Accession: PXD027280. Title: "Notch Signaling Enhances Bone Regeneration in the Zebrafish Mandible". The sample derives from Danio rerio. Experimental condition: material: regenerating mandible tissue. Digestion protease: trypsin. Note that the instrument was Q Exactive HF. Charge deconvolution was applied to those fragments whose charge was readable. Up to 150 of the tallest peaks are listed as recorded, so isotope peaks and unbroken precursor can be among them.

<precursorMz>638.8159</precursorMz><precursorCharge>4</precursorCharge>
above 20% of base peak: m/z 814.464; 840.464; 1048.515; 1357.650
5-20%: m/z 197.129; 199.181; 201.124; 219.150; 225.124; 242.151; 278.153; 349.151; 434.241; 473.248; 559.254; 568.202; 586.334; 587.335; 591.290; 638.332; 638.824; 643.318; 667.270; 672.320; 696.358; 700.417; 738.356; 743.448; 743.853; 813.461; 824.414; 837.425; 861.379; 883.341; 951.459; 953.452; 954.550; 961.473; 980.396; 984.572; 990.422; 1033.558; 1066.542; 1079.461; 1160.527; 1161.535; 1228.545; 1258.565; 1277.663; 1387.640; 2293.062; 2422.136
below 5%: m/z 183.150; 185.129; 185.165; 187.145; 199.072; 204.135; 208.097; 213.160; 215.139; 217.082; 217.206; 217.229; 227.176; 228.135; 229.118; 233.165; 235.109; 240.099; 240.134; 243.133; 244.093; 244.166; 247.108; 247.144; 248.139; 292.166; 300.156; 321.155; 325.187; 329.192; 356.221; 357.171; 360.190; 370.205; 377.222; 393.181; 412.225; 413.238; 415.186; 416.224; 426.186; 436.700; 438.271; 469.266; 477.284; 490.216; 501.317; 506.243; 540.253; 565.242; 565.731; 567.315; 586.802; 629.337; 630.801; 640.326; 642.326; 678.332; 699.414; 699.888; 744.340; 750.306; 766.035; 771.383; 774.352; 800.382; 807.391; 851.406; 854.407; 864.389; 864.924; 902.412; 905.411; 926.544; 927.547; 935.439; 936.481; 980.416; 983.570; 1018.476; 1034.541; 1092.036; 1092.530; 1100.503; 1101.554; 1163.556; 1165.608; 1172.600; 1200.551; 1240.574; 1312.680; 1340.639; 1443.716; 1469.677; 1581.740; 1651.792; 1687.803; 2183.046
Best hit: LQQFFNH[+57.0215]HMFVLEQEEYKK (0.35); or LQQFFNHH[+57.0215]MFVLEQEEYKK (0.35)
The peaks do not settle the modification site.
Measured neutral mass: 2551.234 Da
Labelled peaks (first sequence): b2-NH3 225.124 | b2 242.151 | b3 370.205 | y3 438.271 | y4 567.315 | y5 696.358 | b11^2 743.853 | y6-NH3 807.391 | y6 824.414 | b13^2 864.924 | y7-H2O 935.439 | y7 953.452 | y15^2 1018.476 | y8 1066.542 | y16^2 1092.036 | y16^2 iso1 1092.530 | y9 1165.608 | b9 1240.574 | y10 1312.680 | b10 1387.640 | y11 1443.716 | b11-NH3 1469.677 | y16 2183.046 | y17-H2O 2293.062 | y18-NH3 2422.136